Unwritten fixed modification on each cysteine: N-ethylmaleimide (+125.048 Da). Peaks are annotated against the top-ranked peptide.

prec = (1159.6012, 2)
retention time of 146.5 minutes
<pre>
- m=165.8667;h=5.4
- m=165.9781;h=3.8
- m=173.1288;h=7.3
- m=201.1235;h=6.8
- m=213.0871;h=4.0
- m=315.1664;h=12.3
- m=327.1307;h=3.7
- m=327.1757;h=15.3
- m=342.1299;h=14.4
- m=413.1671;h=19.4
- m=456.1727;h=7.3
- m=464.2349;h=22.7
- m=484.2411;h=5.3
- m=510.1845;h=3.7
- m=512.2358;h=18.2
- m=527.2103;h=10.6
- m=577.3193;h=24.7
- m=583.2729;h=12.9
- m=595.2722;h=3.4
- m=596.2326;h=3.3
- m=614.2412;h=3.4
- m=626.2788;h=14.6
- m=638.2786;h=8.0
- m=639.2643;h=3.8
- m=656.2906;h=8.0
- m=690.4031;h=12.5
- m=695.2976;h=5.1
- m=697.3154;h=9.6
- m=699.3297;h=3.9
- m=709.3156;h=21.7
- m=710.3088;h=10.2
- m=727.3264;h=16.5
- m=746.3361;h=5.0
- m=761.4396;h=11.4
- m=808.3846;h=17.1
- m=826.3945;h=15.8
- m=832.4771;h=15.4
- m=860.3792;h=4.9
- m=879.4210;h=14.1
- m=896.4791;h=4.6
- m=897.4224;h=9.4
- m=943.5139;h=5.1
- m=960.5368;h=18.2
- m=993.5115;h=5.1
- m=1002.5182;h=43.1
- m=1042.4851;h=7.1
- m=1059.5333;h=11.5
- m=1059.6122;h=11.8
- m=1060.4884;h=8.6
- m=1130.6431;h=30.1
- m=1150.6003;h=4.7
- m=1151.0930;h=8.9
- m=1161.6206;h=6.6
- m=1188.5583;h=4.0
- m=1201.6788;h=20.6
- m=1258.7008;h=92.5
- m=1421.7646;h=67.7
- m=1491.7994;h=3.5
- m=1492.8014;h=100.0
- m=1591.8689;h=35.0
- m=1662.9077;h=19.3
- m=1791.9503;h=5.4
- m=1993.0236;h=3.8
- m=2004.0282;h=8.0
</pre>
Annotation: a2 = 173.1288, b2 = 201.1235, int. PD = 213.0871, b3 = 315.1664, int. NPD = 327.1307, y3 = 327.1757, int. PDE = 342.1299, int. PDEA = 413.1671, int. NPDE = 456.1727, y4 = 464.2349, int. PDEAV = 512.2358, y5 = 577.3193, int. PDEAVA = 583.2729, b6-18 = 638.2786, b6-17 = 639.2643, b6 = 656.2906, y6 = 690.4031, a7 = 699.3297, b7-18 = 709.3156, b7 = 727.3264, y7 = 761.4396, b8-18 = 808.3846, b8 = 826.3945, y8 = 832.4771, b9-18 = 879.4210, y18^2 = 896.4791, y9-17 = 943.5139, y9 = 960.5368, y20-18^2 = 993.5115, y20^2 = 1002.5182, b10-18 = 1042.4851, y21^2 = 1059.5333, y10 = 1059.6122, b10 = 1060.4884, y11 = 1130.6431, p-18^2 = 1150.6003, p-17^2 = 1151.0930, b12 = 1188.5583, y12 = 1201.6788, y13 = 1258.7008, y14 = 1421.7646, y15 = 1492.8014, y16 = 1591.8689, y17 = 1662.9077, y18 = 1791.9503, y20 = 2004.0282
First choice: SINPDEAVAYGAAVQAAILHGDK[+8.0142] (secure, 99%)
Modifications: a heavy SILAC label on K23; Elemental formula: C95[13C]6H160N26[15N]2O34; Monoisotopic mass: 2317.1794 Da; Explained intensity: 88%; Bond coverage: 18 of 22; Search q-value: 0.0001

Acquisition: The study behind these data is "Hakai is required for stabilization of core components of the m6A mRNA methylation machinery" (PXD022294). Biological source: Drosophila melanogaster. Conditions of this sample: strain: S2R+; material: cells; silac mix: Hakai knockdown (heavy) vs lacZ control knockdown (light), forward. Proteolytic enzyme: trypsin. The measurements used Q Exactive Plus as the mass spectrometer and HCD for fragmentation.